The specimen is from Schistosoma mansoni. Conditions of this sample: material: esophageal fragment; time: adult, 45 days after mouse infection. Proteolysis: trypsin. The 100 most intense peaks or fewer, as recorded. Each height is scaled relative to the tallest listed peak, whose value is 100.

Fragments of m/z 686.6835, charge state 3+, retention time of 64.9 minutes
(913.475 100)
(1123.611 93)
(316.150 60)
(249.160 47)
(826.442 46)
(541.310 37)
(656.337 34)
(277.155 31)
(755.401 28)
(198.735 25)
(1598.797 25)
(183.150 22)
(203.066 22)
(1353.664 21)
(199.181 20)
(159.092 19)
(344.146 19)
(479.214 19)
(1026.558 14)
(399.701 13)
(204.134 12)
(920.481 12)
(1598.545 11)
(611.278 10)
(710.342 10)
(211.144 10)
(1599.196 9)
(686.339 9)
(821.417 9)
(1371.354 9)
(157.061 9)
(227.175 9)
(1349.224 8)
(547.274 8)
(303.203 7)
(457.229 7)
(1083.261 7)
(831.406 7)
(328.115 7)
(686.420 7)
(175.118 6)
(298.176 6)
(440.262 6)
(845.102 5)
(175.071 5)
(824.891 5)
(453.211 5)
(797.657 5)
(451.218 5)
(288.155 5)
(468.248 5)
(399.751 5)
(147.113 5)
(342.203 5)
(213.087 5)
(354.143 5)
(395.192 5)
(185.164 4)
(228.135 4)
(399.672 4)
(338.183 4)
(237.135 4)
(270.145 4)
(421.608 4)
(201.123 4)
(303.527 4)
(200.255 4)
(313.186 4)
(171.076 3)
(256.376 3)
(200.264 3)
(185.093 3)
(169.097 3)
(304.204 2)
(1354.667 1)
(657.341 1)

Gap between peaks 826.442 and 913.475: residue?
Observed 87.033, residue mass 87.032, matched to serine (S).

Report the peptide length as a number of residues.
Length: 19 residues.

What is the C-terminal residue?
Lysine (K).

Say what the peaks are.
147.113 → y1
204.134 → y2
303.203 → y3
440.262 → y4
541.310 → y5
656.337 → y6
755.401 → y7
826.442 → y8
913.475 → y9
1026.558 → y10
1123.611 → y11
1353.664 → y13
203.066 → b2
316.150 → b3
479.214 → b4
175.071 → a2
288.155 → a3
451.218 → a4
183.150 → int. PL-CO
185.093 → int. DP-CO
199.181 → int. LL-CO
201.123 → int. LS
211.144 → int. PL
213.087 → int. DP
227.175 → int. LL
237.135 → int. HV
249.160 → int. IY-CO
277.155 → int. IY
298.176 → int. PLS
328.115 → int. DDP
338.183 → int. THV
342.203 → int. LLD
344.146 → int. LDD
354.143 → int. DTH
453.211 → int. VDTH
457.229 → int. LLDD
304.204 → y3 iso1
657.341 → y6 iso1
1354.667 → y13 iso1

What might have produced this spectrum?
SDIYLLDDPLSAVDTHVGK
ID confidence: 99%

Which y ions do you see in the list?
y1, y2, y3, y4, y5, y6, y7, y8, y9, y10, y11 and y13.

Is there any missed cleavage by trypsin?
Missed cleavages: none.

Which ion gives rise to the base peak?
m/z 913.475 is identified as y9, representing the last 9 residues (SAVDTHVGK), charge 1+.